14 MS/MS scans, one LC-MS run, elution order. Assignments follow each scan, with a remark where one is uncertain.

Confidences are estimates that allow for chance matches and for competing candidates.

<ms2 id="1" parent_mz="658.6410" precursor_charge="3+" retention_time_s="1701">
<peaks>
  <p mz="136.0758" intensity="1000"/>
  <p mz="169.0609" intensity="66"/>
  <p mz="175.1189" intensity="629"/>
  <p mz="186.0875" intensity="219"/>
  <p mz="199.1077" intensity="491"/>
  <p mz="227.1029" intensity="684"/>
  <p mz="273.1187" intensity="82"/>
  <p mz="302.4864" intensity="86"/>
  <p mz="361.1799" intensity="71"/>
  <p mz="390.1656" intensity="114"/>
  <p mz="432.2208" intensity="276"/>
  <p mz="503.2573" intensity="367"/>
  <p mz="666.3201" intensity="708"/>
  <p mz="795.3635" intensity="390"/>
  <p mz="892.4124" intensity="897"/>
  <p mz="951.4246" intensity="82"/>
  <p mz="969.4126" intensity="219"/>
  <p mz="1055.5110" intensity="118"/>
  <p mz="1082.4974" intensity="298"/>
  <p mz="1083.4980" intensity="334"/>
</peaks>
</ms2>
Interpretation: YPNAHQGGSGLPEYAAADR, probability 0.90
Intensity explained: 95%
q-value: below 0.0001
Peak annotations: immonium Y = 136.0758; y8 = 892.4124; y6 = 666.3201; internal PE = 227.1029; y1 = 175.1189; internal PE-CO = 199.1077; y7 = 795.3635; y5 = 503.2573; b11+i = 1083.4980; b11 = 1082.4974; y4 = 432.2208; internal NA = 186.0875; b10 = 969.4126; internal PEY = 390.1656; y2-NH3 = 273.1187; y3 = 361.1799

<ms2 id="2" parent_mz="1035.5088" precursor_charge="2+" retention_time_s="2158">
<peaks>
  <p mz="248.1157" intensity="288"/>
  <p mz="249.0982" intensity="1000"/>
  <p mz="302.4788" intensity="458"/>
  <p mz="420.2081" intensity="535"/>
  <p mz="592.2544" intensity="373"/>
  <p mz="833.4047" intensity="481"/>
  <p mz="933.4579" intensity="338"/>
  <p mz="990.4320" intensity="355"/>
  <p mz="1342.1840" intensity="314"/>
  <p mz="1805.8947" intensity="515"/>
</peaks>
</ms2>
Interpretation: QHGGETNTSLIVLQGDGSEK, probability 0.60
Peak annotations: b2-NH3 = 249.0982; y4 = 420.2081; y8 = 833.4047; y6 = 592.2544; b2-H2O = 248.1157

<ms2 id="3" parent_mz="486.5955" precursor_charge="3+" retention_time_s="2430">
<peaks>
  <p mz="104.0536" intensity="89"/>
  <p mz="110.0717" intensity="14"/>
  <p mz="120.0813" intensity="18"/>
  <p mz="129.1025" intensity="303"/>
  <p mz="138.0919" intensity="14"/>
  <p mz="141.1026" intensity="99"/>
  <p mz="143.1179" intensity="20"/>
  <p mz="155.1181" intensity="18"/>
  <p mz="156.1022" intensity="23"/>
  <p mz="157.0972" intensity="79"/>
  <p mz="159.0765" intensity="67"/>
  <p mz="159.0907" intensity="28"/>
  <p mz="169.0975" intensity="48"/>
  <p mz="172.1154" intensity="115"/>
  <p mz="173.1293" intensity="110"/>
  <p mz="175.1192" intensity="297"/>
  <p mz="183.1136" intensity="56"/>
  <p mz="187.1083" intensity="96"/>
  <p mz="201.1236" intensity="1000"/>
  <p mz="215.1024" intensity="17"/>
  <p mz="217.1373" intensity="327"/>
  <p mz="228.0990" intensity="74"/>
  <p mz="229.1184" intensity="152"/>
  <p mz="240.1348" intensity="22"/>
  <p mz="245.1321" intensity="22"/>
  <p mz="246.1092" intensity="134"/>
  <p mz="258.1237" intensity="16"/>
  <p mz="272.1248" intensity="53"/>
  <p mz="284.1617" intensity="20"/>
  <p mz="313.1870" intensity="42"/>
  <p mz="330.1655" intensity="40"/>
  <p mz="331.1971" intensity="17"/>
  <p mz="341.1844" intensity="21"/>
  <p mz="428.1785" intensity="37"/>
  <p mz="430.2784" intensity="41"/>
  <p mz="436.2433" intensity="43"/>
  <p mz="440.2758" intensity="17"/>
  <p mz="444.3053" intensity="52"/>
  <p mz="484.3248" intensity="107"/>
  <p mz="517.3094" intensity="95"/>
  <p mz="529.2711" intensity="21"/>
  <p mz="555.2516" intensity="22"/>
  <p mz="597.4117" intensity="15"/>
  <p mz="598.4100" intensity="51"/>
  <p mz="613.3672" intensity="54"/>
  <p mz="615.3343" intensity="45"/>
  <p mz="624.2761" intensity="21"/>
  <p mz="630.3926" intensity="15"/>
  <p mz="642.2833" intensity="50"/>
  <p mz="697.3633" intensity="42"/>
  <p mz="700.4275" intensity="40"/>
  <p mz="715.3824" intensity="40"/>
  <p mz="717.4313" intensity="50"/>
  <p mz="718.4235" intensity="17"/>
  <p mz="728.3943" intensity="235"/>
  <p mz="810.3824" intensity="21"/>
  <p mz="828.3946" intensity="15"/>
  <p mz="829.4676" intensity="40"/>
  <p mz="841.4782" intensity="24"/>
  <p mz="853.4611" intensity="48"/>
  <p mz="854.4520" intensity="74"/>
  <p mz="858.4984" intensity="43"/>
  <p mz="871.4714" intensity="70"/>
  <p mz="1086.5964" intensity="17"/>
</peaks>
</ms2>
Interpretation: ARPDDSVSLSALAR, probability 0.90
Intensity explained: 14%
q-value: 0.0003
Peak annotations: y1 = 175.1192; y5 = 517.3094; y6-NH3 = 613.3672; b6 = 642.2833; y7 = 717.4313; y4 = 430.2784; b5 = 555.2516; b8-H2O = 810.3824; b6-H2O = 624.2761; y6 = 630.3926; b8 = 828.3946
Looks chimeric with: GVDVGSIEFIHKR (3+, m/z 486.27): b2 = 157.0972; b3 = 272.1248; y3 = 440.2758; y5 = 700.4275; y6 = 829.4676

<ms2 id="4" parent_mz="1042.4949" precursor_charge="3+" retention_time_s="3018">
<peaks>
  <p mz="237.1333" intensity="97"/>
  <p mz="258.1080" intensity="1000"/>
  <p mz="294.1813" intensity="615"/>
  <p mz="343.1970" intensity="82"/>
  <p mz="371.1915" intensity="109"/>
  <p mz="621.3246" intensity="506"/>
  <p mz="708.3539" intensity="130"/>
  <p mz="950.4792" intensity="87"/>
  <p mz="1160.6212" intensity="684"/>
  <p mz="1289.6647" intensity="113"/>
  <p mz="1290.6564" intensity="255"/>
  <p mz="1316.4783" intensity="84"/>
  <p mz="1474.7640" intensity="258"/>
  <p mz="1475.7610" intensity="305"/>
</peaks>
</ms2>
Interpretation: AGELSM(+15.99)DQDTHDVHVGKEPIELSPTEFK, probability 0.90
Intensity explained: 92%
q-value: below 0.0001
Peak annotations: b3 = 258.1080; y10 = 1160.6212; y2 = 294.1813; y5 = 621.3246; y13+i = 1475.7610; y13 = 1474.7640; y6 = 708.3539; y11 = 1289.6647; b4 = 371.1915; internal VH = 237.1333; y8 = 950.4792; a4 = 343.1970

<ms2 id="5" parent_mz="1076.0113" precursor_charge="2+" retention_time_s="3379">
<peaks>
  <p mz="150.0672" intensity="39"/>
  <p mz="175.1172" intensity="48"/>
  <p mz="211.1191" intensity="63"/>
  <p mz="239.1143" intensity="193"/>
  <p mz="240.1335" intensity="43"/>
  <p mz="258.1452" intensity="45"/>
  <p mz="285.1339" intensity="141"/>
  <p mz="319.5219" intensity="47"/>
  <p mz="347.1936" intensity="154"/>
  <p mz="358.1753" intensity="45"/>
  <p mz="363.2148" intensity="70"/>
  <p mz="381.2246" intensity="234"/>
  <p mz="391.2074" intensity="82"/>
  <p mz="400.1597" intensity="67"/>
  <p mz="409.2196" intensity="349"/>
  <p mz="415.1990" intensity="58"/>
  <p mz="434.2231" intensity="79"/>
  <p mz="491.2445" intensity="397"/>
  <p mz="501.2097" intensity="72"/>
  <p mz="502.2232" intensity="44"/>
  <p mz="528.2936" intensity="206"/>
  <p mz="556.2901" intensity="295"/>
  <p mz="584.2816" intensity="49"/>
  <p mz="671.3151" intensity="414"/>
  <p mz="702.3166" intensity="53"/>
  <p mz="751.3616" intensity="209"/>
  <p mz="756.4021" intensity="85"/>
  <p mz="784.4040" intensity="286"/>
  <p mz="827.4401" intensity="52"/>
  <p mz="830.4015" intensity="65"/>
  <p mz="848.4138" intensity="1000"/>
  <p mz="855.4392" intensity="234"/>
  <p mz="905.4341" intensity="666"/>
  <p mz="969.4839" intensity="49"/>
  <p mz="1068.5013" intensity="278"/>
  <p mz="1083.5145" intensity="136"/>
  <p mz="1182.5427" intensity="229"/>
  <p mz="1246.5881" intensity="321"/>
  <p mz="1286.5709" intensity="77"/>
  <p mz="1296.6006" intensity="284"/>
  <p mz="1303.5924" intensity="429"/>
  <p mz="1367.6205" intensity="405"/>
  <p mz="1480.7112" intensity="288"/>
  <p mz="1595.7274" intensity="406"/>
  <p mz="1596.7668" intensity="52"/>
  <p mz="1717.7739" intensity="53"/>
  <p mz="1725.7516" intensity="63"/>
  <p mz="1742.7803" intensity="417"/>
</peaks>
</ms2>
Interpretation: GITHFDLANNYGPPYGSAEK, probability 0.99
Intensity explained: 95%
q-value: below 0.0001
Protein: L-glyceraldehyde 3-phosphate reductase (mgrA, A0AAJ5SLN0)
Peak annotations: y8 = 848.4138; y9 = 905.4341; b12 = 1303.5924; y16 = 1742.7803; b6 = 671.3151; y15 = 1595.7274; y13 = 1367.6205; y5 = 491.2445; b4 = 409.2196; b11 = 1246.5881; b5 = 556.2901; y14 = 1480.7112; b7 = 784.4040; y12 = 1296.6006; y10 = 1068.5013; a4 = 381.2246; b8 = 855.4392; y11 = 1182.5427; y7 = 751.3616; a5 = 528.2936; internal TH = 239.1143; y3 = 347.1936; internal HF = 285.1339; b10 = 1083.5145; a7 = 756.4021; b4-H2O = 391.2074; y4 = 434.2231; b12-NH3 = 1286.5709; internal THFD = 501.2097; internal HFD = 400.1597; y8-H2O = 830.4015; y16-NH3 = 1725.7516; internal TH-CO = 211.1191; internal YGPP = 415.1990; b16 = 1717.7739; a8 = 827.4401; b9 = 969.4839; y2-H2O = 258.1452; internal PPY = 358.1753

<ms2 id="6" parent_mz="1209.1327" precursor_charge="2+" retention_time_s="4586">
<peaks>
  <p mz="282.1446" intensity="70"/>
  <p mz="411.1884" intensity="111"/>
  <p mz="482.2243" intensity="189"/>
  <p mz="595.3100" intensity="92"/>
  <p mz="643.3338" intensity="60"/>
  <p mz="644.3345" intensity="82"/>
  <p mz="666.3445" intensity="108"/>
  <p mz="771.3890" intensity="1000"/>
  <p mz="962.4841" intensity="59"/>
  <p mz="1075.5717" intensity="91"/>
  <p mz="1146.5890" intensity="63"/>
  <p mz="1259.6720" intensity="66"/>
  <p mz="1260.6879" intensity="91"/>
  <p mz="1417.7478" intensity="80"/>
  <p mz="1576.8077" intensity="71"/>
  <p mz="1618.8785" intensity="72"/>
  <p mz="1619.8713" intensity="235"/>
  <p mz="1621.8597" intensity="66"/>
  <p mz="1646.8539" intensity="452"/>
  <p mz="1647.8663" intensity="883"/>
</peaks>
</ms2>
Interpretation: RKGWDYGVIALSTQAPPSEALAS, probability 0.90
Intensity explained: 81%
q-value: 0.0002
Peak annotations: y8 = 771.3890; b15+i = 1647.8663; b15 = 1646.8539; internal PPSEA = 482.2243; internal PPSE = 411.1884; internal PPSEAL = 595.3100; b9 = 1075.5717; a15 = 1618.8785; internal PPS = 282.1446; b11 = 1259.6720; b10 = 1146.5890; b5 = 643.3338; b8 = 962.4841

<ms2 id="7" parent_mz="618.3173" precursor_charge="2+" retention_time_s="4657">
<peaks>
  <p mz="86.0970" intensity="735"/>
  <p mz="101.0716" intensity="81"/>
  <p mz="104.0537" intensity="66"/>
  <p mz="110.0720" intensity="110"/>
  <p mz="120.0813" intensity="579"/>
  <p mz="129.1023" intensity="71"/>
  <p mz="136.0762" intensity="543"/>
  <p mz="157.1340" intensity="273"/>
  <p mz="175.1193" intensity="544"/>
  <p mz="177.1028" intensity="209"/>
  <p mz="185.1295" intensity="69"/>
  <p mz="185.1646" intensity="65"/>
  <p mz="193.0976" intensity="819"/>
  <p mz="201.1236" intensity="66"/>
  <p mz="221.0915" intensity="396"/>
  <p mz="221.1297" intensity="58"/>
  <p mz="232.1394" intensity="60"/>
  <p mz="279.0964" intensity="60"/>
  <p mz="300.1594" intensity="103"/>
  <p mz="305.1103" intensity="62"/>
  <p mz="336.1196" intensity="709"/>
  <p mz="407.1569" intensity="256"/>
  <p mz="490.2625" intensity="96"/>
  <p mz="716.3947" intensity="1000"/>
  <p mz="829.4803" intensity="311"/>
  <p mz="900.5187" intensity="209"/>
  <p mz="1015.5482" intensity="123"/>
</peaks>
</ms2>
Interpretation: GYDAIVAELER, probability 0.99
Intensity explained: 80%
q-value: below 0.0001
Peak annotations: y6 = 716.3947; a2 = 193.0976; immonium L/I = 86.0970; b3 = 336.1196; y1 = 175.1193; immonium Y = 136.0762; b2 = 221.0915; y7 = 829.4803; internal AI-CO = 157.1340; b4 = 407.1569; y8 = 900.5187; y9 = 1015.5482; y5-H2O(2+) = 300.1594; internal AI = 185.1295; internal YD = 279.0964

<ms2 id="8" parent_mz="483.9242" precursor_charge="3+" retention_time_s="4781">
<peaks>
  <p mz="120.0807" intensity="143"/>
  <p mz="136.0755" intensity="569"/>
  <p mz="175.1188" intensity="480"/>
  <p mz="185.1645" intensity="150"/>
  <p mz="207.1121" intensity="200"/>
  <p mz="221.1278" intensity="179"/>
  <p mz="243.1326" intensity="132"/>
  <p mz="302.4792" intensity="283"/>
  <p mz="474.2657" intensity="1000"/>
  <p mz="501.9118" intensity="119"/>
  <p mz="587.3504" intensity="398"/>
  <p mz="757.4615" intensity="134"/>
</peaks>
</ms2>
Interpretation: AYESELAVLGIER, probability 0.90
Intensity explained: 77%
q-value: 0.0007
Peak annotations: y4 = 474.2657; immonium Y = 136.0755; y1 = 175.1188; y5 = 587.3504; a2 = 207.1121; y7 = 757.4615; internal EL = 243.1326

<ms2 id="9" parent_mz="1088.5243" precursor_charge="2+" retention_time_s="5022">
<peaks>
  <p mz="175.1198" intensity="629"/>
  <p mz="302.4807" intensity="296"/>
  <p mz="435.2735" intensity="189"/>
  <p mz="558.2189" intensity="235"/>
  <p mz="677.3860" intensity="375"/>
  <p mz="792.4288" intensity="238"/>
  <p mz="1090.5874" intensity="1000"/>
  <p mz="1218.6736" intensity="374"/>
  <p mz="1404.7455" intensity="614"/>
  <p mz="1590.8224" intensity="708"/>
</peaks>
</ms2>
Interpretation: SYDGYWGEKGQIDEIIFR, probability 0.90
Intensity explained: 89%
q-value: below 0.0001
Peak annotations: y9 = 1090.5874; y13 = 1590.8224; y1 = 175.1198; y12 = 1404.7455; y5 = 677.3860; y10 = 1218.6736; y6 = 792.4288; y3 = 435.2735

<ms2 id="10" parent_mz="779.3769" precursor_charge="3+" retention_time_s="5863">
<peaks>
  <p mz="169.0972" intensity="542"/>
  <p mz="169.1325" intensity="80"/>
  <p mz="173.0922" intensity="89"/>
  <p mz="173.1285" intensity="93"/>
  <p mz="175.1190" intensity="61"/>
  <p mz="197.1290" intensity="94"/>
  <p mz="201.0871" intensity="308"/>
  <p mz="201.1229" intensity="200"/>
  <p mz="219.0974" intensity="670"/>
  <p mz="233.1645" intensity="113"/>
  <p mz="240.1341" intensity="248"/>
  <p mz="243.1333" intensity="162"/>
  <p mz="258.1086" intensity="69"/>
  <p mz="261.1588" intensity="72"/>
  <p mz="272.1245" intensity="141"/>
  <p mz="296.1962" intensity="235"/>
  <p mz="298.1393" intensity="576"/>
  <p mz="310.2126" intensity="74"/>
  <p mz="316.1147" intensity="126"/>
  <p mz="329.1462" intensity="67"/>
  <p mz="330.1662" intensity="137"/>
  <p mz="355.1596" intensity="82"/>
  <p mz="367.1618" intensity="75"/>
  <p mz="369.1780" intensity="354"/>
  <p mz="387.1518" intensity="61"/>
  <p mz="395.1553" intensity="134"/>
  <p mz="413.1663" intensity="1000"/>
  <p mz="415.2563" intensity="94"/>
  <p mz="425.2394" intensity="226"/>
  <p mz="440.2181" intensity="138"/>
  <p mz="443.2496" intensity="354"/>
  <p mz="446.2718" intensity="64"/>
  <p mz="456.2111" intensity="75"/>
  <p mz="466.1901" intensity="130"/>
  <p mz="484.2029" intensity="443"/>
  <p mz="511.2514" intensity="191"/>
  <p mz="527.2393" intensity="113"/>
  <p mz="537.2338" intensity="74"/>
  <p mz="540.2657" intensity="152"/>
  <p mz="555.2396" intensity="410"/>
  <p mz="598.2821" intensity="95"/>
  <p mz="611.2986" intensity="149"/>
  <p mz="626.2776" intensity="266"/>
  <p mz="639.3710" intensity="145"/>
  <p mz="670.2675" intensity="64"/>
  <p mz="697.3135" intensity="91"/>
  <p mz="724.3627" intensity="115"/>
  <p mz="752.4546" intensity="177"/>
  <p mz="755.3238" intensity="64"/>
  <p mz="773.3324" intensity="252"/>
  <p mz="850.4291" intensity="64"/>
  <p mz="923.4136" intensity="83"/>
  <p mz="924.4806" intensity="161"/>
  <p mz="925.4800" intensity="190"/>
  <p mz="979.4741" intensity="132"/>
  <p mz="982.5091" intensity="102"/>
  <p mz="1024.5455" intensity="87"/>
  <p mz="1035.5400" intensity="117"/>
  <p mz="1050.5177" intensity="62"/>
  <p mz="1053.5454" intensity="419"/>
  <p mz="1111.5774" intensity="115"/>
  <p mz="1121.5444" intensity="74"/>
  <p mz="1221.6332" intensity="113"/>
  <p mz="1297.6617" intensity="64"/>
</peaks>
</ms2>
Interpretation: LSLEPVLDDAPAAEAAPAEDAAAE, probability 0.90
Intensity explained: 68%
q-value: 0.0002
Peak annotations: internal PAED = 413.1663; y2 = 219.0974; internal PAE = 298.1393; internal PAEDA = 484.2029; b10 = 1053.5454; internal PAEDAA = 555.2396; b4 = 443.2496; internal PAAE = 369.1780; y2-H2O = 201.0871; y8 = 773.3324; internal APA = 240.1341; b3-H2O = 296.1962; b4-H2O = 425.2394; b2 = 201.1229; internal PAAEAA = 511.2514; b7 = 752.4546; internal PVLDD = 540.2657; internal PVLDDA = 611.2986; b6 = 639.3710; y3-H2O = 272.1245; internal SLE = 330.1662; internal AED = 316.1147; b10-H2O = 1035.5400; b12 = 1221.6332; b9 = 982.5091; a4 = 415.2563; a2 = 173.1285; internal DAPA = 355.1596; internal PVL = 310.2126; internal DAA = 258.1086; internal DAAA = 329.1462; y8-H2O = 755.3238; internal AEDA = 387.1518

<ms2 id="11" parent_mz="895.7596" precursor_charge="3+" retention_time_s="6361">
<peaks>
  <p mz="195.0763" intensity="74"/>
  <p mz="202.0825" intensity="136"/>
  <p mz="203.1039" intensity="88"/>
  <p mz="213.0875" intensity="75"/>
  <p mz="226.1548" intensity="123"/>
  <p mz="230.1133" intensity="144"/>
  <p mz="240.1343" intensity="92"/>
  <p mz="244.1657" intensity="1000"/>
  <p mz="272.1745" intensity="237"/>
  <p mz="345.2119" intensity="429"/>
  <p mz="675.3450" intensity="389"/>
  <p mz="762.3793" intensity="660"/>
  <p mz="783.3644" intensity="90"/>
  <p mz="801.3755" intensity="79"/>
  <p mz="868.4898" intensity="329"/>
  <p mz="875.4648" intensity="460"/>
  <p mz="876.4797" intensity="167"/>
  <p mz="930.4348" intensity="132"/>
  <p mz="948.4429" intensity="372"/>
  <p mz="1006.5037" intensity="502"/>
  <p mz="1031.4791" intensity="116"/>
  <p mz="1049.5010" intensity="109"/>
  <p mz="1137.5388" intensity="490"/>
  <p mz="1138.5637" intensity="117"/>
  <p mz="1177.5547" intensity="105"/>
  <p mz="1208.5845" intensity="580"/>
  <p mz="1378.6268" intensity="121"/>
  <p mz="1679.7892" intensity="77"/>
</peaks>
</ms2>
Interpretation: ETDLRDAFTQSNVAMMLSGSWTPK, probability 0.99
Intensity explained: 85%
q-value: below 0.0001
Peak annotations: y2 = 244.1657; y7 = 762.3793; y11 = 1208.5845; y9 = 1006.5037; y10 = 1137.5388; y8 = 875.4648; y3 = 345.2119; y6 = 675.3450; b8 = 948.4429; internal TQ = 230.1133; internal SN = 202.0825; b8-H2O = 930.4348; y2-H2O = 226.1548; b12 = 1378.6268; b9-H2O = 1031.4791; b9 = 1049.5010; b10 = 1177.5547; b7-H2O = 783.3644; a2 = 203.1039; b7 = 801.3755; b2-H2O = 213.0875

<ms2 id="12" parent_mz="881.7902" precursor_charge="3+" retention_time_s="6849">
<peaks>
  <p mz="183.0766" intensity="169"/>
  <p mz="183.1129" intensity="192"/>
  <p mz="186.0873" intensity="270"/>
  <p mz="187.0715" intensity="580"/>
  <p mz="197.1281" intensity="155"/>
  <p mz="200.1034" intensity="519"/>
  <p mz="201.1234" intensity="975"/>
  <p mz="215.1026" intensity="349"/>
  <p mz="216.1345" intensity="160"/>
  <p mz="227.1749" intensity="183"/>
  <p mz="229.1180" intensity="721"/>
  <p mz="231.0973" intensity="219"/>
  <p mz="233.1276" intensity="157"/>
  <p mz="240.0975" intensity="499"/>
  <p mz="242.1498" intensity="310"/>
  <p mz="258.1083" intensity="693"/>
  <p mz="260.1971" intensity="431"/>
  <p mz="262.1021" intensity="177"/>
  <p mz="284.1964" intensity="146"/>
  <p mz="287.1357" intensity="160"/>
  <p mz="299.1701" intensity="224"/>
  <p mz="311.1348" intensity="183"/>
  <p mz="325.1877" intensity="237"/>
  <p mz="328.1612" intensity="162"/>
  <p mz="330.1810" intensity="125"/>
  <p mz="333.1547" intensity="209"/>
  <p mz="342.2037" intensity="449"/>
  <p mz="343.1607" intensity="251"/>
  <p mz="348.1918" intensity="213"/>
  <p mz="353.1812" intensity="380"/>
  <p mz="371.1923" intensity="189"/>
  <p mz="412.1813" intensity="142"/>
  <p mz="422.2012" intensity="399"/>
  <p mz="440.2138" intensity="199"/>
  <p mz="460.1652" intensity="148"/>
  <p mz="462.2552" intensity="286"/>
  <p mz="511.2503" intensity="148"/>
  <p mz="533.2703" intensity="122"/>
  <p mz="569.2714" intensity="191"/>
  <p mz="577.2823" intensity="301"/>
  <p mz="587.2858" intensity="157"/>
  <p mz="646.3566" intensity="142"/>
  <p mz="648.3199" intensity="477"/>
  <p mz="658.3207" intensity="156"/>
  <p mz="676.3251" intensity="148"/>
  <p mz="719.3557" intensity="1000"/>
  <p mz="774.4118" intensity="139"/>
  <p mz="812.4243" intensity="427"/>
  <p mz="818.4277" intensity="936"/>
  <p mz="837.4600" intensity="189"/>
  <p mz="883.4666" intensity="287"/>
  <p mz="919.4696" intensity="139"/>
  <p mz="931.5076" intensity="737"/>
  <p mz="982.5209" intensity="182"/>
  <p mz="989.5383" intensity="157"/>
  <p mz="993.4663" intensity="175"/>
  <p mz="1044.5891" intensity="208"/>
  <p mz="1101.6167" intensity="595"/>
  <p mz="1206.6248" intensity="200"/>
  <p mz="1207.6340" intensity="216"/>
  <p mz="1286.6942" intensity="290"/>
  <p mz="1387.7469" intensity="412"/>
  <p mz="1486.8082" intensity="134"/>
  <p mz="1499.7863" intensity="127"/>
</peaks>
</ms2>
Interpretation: SLFGQLQSKPAQDVLTEIQAQVDAG, probability 0.90
Intensity explained: 14%
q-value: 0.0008
Peak annotations: b2 = 201.1234; y4-H2O = 343.1607; b3 = 348.1918; b2-H2O = 183.1129; y3 = 262.1021; b9 = 989.5383; b6 = 646.3566; b7 = 774.4118; b14 = 1499.7863; b3-H2O = 330.1810; b5 = 533.2703
Looks chimeric with: DLLLAAGEQSVLLISHVAPPAGTVDR (3+, m/z 881.49): b2 = 229.1180; b3 = 342.2037; y8 = 812.4243; y9 = 883.4666; y12 = 1206.6248

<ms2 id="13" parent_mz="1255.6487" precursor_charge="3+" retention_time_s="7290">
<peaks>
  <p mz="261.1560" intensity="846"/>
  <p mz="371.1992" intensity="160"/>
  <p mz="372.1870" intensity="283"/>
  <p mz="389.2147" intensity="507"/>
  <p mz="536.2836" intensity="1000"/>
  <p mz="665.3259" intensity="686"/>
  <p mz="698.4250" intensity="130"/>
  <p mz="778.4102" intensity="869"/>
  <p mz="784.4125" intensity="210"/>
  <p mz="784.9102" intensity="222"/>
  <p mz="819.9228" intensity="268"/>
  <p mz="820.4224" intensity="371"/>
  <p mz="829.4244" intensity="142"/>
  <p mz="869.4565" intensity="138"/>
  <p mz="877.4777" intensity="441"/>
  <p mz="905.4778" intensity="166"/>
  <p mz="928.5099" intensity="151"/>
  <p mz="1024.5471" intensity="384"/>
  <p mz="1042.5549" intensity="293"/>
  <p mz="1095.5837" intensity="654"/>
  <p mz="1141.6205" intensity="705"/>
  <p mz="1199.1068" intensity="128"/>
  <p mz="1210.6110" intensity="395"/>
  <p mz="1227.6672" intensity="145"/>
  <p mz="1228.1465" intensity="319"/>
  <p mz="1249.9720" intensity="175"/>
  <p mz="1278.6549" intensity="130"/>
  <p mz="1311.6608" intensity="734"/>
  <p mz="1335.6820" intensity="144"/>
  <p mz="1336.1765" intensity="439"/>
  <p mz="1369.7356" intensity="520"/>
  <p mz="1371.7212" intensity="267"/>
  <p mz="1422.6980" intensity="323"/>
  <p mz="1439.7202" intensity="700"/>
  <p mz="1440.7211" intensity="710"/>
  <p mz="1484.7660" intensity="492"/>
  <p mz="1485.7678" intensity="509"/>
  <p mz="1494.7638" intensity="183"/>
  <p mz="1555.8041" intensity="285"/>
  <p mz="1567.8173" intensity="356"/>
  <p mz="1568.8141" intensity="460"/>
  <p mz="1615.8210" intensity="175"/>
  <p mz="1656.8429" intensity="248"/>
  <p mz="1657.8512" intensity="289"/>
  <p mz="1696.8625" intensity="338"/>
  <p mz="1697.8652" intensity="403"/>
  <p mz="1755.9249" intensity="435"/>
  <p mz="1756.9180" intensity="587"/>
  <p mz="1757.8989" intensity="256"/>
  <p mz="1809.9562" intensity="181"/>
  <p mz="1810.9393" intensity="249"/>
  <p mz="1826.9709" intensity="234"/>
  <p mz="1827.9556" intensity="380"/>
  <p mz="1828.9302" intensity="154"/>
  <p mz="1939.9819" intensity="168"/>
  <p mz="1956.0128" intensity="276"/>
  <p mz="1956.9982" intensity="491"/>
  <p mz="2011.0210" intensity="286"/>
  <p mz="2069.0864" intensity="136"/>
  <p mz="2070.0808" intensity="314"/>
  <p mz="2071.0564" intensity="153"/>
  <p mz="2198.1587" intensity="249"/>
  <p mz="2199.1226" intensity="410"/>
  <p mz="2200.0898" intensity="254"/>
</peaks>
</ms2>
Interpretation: VLDTLRETNVLDDATVAELEKQTDAFVLEFQGGK, probability 0.99
Intensity explained: 79%
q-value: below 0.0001
Peak annotations: y5 = 536.2836; y7 = 778.4102; y3 = 261.1560; y12 = 1311.6608; y13+i = 1440.7211; b10 = 1141.6205; y13 = 1439.7202; y6 = 665.3259; y10 = 1095.5837; b16+i = 1756.9180; b12 = 1369.7356; b27-NH3(2+) = 1485.7678; y4 = 389.2147; b13 = 1484.7660; y14+i = 1568.8141; y8 = 877.4777; b24(2+)+i = 1336.1765; b16 = 1755.9249; y15+i = 1697.8652; y11 = 1210.6110; y9 = 1024.5471; b15-NH3(2+) = 820.4224; y14 = 1567.8173; y15 = 1696.8625; y13-NH3 = 1422.6980; b19+i = 2070.0808; b9 = 1042.5549; b15+i = 1657.8512; b14 = 1555.8041; y4-NH3 = 372.1870; b18 = 1956.0128; b15-H2O(2+) = 819.9228; b15 = 1656.8429; b17 = 1826.9709; y14(2+)+i = 784.9102; y14(2+) = 784.4125; y16 = 1809.9562; precursor-NH3(3+) = 1249.9720; y16(2+) = 905.4778; b8 = 928.5099; b24(2+) = 1335.6820; b16-H2O(2+) = 869.4565; b19 = 2069.0864; b6 = 698.4250

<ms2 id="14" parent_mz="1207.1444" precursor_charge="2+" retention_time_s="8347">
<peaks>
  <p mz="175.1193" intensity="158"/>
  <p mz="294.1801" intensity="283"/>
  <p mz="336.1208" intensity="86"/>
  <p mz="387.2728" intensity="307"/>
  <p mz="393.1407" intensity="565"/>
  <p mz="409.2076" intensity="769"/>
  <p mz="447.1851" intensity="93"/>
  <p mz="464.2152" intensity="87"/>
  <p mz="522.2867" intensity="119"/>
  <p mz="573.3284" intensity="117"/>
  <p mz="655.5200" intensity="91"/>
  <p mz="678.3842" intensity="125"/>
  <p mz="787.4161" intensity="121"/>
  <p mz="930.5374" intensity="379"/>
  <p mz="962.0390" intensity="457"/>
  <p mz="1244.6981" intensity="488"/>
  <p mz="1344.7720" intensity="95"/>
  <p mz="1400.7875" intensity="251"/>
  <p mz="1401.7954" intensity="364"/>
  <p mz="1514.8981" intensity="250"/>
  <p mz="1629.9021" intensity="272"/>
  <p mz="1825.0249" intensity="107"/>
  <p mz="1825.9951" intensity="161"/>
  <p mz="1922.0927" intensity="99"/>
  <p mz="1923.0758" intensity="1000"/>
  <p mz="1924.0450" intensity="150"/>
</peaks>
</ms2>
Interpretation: DGYGVPPVDLGVGGSIPFIADLVR, probability 0.90
Intensity explained: 57%
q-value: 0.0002
Peak annotations: internal PPVD = 409.2076; b4 = 393.1407; y12 = 1244.6981; y8 = 930.5374; y14+i = 1401.7954; y3 = 387.2728; internal VPP = 294.1801; y14 = 1400.7875; y1 = 175.1193; y5 = 573.3284; y18 = 1825.0249; y19 = 1922.0927; b3 = 336.1208

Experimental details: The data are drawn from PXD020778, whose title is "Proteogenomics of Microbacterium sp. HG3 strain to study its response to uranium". Species: Microbacterium sp. The sample: strain: HG3. Proteins were subjected to digestion with trypsin. The data come from Q Exactive HF.